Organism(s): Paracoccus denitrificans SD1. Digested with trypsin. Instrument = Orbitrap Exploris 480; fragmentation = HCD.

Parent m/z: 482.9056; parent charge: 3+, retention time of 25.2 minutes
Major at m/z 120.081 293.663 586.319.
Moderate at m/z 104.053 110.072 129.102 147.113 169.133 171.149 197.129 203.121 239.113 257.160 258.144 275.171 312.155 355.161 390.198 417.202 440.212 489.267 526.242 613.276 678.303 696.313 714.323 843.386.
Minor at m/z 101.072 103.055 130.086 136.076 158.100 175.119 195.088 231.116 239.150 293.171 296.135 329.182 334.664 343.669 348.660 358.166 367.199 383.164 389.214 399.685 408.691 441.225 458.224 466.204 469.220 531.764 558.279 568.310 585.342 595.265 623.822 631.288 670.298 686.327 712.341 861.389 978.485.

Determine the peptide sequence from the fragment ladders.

With a charge of 3+, the precursor at m/z 482.9056 amounts to 1445.695 Da as a neutral molecule.

With water plus a proton (19.018) as the starting point, the y ladder from the C-terminus reads:
y1 147.113: +128.095 = K
y2 275.171: +128.058 = Q
y3 390.198: +115.027 = a mass that would fit D
y4 489.267: +99.069 = V
y5 586.319: +97.052 = P
y? 978.485: +392.166 = residues not identified by this step
Last y -> MH+ (whole peptide): 468.22 = residues not identified by this step

b ions read from the N-terminal end; the starting point is a proton (1.007):
b2 231.116: +230.109 = a gap that may be E + T, or M + V (this step gives no order)
b4 469.220: +238.104 = a gap that may be H + T (this step gives no order)
b5 526.242: +57.022 = G
b6 613.276: +87.034 = S
b7 714.323: +101.047 = T
b8 861.389: +147.066 = F

From these steps alone: <230.109><238.104>GSTFPV<115.027>QK.

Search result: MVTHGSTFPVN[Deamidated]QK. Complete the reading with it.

MV weighs 230.109, for the gap of 230.109.
TH weighs 238.107, for the gap of 238.104.
N[Deamidated] weighs 115.027, for the gap of 115.027.
Its calculated mass is 1445.697 Da, and the precursor gives 1445.695.

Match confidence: almost certain
Interpreted peaks: 147.11 y1, 275.17 y2, 390.20 y3, 489.27 y4, 586.32 y5, 293.66 y5^2, 367.20 y6^2, 978.49 y9, 558.28 y10^2, 231.12 b2, 469.22 b4, 526.24 b5, 613.28 b6, 714.32 b7, 861.39 b8, 129.10 y1-18, 130.09 y1-17, 257.16 y2-18, 258.14 y2-17, 595.27 b6-18, 696.31 b7-18, 348.66 b7-18^2, 843.39 b8-18, 203.12 a2, 441.23 a4, 686.33 a7, 169.13 internal PV-28, 195.09 internal HG, 197.13 internal PV, 239.11 internal TH, 296.14 internal THG, 312.16 internal PVN[Deamidated], 383.16 internal THGS, 440.21 internal PVN[Deamidated]Q, 101.07 imm Q, 104.05 imm M, 110.07 imm H, 120.08 imm F